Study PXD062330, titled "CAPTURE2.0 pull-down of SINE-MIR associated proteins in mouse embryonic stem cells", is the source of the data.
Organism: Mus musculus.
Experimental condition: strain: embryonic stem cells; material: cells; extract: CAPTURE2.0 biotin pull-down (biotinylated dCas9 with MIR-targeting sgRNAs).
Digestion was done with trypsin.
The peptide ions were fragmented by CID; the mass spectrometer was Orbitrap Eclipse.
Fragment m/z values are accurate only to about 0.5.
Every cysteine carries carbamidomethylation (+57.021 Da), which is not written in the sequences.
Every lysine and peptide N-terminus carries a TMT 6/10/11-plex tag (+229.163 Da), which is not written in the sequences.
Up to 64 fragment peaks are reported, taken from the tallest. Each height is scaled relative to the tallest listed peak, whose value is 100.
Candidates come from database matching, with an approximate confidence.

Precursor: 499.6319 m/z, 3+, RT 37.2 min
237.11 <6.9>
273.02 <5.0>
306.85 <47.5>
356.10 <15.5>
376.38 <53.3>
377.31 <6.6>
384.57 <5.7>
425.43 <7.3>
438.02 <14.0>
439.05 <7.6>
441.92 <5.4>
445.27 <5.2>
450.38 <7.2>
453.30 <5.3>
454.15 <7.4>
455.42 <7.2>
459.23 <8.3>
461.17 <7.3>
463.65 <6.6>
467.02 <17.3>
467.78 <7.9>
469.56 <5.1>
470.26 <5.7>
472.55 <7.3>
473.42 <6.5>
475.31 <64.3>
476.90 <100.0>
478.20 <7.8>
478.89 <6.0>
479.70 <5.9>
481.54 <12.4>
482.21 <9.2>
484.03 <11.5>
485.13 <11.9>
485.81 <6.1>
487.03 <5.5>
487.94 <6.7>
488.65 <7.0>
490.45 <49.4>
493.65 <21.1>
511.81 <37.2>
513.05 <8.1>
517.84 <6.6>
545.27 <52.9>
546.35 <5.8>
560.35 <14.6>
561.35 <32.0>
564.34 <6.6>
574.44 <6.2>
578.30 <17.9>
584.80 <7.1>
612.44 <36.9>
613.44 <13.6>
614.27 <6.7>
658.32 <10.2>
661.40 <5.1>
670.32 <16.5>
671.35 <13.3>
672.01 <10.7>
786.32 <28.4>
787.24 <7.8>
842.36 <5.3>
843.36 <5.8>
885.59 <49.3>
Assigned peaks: y1+ at 376.38, y2+ at 475.31, y3+ at 612.44, y3++ at 306.85, y4++ at 356.10, y6++ at 476.90, b3+ at 545.27, b4+ at 658.32, b5+ at 786.32, b6+ at 885.59, b7++ at 511.81, b8++ at 561.35, precursor-H2O+++ at 493.65, y1+ M+1 at 377.31, b3+ M+1 at 546.35, y3+ M+1 at 613.44, b5+ M+1 at 787.24
Candidate peptides:
* EADLQVHVK (0.99)
Precursor mass error: -1.7 ppm
Share of listed intensity explained: 58%
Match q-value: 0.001
Measured neutral mass: 1495.874 Da